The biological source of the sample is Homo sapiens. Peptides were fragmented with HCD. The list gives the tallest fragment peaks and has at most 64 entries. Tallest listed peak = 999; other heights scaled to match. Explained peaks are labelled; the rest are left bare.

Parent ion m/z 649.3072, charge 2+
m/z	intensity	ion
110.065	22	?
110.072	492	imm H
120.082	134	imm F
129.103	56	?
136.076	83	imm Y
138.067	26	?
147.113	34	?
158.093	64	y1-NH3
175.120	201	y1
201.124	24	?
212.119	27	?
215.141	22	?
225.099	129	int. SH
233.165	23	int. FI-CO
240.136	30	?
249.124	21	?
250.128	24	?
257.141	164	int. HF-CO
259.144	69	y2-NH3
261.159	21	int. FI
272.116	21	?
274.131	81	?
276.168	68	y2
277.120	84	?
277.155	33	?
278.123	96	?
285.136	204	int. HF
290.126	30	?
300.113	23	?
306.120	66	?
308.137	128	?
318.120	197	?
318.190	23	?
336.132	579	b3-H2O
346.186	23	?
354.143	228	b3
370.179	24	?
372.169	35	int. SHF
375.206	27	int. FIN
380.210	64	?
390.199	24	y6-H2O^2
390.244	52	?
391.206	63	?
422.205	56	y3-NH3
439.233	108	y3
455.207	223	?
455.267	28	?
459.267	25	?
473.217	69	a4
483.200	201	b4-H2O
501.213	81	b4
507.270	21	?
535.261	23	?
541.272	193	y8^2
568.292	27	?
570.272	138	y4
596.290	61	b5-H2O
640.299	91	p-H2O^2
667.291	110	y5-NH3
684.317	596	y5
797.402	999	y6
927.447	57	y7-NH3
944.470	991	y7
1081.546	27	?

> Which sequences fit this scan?
1. ESHFINMYTR (firm)

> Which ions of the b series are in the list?
b3 and b4.

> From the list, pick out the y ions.
y1, y2, y3, y4, y5, y6, y7 and y8.